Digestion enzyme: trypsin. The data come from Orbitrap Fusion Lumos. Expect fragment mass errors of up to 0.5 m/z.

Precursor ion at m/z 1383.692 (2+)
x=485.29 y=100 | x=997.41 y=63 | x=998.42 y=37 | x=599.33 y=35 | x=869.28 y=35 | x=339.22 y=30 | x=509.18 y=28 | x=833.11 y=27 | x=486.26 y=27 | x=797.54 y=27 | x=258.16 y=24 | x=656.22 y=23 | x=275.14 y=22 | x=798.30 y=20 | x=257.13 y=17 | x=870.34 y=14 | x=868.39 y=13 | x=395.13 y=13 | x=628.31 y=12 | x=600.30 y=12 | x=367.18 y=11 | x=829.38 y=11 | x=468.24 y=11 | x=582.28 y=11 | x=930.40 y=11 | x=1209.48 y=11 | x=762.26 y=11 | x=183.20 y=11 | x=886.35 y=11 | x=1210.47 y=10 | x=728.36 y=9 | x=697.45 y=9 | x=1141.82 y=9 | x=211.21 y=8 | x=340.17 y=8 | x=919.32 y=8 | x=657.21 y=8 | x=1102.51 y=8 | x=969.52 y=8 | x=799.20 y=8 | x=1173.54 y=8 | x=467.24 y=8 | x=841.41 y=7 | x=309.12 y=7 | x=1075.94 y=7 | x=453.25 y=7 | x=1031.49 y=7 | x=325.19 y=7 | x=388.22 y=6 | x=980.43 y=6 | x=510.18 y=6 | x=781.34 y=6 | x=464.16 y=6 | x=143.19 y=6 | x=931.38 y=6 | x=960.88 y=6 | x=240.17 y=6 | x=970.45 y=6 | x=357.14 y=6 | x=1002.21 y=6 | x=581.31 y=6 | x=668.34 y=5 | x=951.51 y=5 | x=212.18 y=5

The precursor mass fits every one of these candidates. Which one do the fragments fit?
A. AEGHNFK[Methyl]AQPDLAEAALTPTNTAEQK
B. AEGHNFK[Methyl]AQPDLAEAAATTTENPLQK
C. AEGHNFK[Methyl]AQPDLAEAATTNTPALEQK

Candidate B: AEGHNFK[Methyl]AQPDLAEAAATTTENPLQK. Ion matches (b and y): 15 for A, 26 for B and 15 for C.

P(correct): 90%
Peaks accounted for: 485.29 = y4; 997.41 = b9; 998.42 = b9 M+1; 599.33 = y5; 869.28 = b8; 509.18 = b5; 486.26 = y4 M+1; 797.54 = b15^2; 258.16 = b3; 656.22 = b6; 275.14 = y2; 798.30 = b7; 257.13 = y2-H2O; 870.34 = b8 M+1; 868.39 = b17^2; 395.13 = b4; 628.31 = a6; 600.30 = y5 M+1; 367.18 = a4; 829.38 = y7; 468.24 = y4-NH3; 582.28 = y5-NH3; 930.40 = y8; 1209.48 = b11; 1210.47 = b11 M+1; 728.36 = y6; 697.45 = b13^2; 657.21 = b6 M+1; 1102.51 = y10; 799.20 = b7 M+1; 1173.54 = y11; 467.24 = y4-H2O; 841.41 = a8; 1031.49 = y9; 388.22 = y3; 980.43 = b9-NH3; 510.18 = b5 M+1; 781.34 = b7-NH3; 931.38 = y8 M+1; 240.17 = b3-H2O; 581.31 = y5-H2O